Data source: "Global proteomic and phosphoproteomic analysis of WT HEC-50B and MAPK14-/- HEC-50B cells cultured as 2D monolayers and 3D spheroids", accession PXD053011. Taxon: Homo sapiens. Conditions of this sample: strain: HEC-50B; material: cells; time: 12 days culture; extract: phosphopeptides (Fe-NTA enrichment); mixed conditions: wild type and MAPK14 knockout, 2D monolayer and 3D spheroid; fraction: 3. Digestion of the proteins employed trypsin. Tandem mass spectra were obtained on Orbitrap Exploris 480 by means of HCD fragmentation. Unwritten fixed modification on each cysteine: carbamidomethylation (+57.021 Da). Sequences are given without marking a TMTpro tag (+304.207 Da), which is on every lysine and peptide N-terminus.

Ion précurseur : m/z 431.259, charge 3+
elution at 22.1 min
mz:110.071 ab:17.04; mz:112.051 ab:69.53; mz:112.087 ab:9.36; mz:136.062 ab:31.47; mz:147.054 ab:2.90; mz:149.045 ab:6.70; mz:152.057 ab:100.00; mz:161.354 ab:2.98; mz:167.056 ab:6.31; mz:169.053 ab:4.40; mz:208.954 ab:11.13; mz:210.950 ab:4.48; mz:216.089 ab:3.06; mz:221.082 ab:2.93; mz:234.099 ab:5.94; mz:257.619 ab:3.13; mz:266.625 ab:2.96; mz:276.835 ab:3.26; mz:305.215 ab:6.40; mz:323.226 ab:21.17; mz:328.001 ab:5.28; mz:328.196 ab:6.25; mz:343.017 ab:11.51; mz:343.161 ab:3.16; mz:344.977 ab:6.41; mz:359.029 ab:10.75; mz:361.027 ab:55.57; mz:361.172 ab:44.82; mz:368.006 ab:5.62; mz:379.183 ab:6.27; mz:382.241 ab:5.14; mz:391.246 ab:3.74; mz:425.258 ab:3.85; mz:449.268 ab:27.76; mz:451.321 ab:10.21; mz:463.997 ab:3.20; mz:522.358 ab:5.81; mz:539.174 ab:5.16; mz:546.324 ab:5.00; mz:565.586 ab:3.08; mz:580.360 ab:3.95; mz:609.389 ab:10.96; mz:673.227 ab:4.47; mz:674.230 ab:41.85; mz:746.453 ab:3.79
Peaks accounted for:
110.071: imm(H)
305.215: whole tag
425.258: prec-18^3
449.268: b2
451.321: y1
522.358: y2
546.324: b3
609.389: y3
746.453: y4
Plausible peptides:
- SGPHSAK - 90%
Formula: C44[13C]14H96N12[15N]4O16 | Monoisotopic mass: 1290.7541 Da | Explained intensity: 15% | Bond coverage: 5 of 6 | From protein: Cystathionine beta-synthase (CBS, P35520) | Position in protein: 19-25 | Taxon: Homo sapiens | Order taken from the database: S1-G2